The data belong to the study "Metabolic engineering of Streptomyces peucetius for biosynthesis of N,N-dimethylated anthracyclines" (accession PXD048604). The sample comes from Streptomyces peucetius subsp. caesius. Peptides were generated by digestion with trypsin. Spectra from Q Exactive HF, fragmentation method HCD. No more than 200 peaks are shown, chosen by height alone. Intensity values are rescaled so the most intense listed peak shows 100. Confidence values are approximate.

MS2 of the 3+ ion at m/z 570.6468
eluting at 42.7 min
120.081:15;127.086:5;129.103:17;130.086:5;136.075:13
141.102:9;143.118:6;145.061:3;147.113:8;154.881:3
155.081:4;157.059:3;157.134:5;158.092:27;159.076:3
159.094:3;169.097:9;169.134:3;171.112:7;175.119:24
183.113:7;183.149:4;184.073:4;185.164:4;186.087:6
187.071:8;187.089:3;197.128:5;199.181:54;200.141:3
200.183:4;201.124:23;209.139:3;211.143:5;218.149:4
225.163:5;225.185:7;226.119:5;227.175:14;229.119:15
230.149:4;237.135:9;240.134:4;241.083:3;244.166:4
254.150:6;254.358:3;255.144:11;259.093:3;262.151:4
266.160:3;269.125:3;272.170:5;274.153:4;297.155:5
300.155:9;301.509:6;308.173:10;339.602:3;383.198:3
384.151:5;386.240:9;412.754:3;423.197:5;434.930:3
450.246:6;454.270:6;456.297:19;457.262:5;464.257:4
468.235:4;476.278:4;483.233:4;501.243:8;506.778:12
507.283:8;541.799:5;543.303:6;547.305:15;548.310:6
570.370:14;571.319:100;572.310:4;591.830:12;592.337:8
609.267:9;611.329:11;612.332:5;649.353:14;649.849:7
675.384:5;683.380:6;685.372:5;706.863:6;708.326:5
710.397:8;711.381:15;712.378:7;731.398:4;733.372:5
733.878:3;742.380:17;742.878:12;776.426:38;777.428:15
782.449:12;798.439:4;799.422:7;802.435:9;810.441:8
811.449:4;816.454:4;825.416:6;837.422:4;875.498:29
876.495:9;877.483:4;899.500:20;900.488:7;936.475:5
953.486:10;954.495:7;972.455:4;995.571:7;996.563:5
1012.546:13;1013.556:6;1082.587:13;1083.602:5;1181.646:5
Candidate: LLADN[Deamidated]GLHVTQATLSR, probability 0.98
Precursor error: +4.5 ppm; Intensity explained: 33%; Bonds covered: 11 of 15; Neutral mass: 1708.919 Da; Residues the ladder does not order: G6-L7, Q11-A12, T13-L14
Fragment assignments: 175.119 y1, 262.151 y2, 476.278 y4, 675.384 y6, 776.426 y7, 875.498 y8, 1012.546 y9, 506.778 y9++, 591.830 y11++, 649.353 y12++, 706.863 y13++, 742.380 y14++, 227.175 b2, 158.092 y1-NH3, 733.372 y14-H2O++, 199.181 a2, 300.155 internal LAD, 308.173 internal GLH, 423.197 internal N[Deamidated]GLH, 159.094 y1-NH3 M+1, 200.183 a2 M+1, 507.283 y9++ M+1, 592.337 y11++ M+1, 649.849 y12++ M+1, 733.878 y14-H2O++ M+1, 742.878 y14++ M+1, 777.428 y7 M+1, 876.495 y8 M+1, 1013.556 y9 M+1